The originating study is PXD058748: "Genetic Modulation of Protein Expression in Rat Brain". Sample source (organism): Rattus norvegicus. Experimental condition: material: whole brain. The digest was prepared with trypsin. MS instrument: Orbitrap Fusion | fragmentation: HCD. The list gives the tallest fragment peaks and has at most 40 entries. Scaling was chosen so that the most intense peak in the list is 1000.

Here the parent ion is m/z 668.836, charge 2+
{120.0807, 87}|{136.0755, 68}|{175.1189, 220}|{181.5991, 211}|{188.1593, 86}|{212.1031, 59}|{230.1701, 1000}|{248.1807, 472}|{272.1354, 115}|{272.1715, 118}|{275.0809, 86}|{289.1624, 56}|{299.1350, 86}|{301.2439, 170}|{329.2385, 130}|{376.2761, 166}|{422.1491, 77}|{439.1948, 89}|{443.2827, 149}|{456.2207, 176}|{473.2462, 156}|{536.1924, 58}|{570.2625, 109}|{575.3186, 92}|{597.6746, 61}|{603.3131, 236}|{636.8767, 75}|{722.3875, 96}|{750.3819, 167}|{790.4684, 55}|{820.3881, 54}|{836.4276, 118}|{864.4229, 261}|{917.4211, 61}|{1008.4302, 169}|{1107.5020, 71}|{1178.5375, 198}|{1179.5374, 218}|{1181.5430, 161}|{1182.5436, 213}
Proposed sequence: [TMT6plex]-VNC[Carbamidomethyl]FNPSNR (prob. 99%)
Mods: a TMT 6/10/11-plex tag on the N-terminus and carbamidomethylation on C3; Monoisotopic mass: 1335.6557 Da; Explained intensity: 60%; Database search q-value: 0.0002; Measured neutral mass: 1335.657 Da; Order taken from the database: P6-S7
Assigned peaks:
mz,ion
230.17,tag ion
864.42,b5+
603.31,b3+
175.12,y1+
456.22,y4-NH3+
301.24,a1+
1008.43,y8+
750.38,b4+
473.25,y4+
443.28,b2+
329.24,b1+
836.43,a5+
272.14,y2-NH3+
570.26,y5-NH3+
722.39,a4+
575.32,a3+
120.08,Imm-F
299.14,internal NPS
422.15,internal NC[Carbamidomethyl]F
536.19,internal NC[Carbamidomethyl]FN
289.16,y2+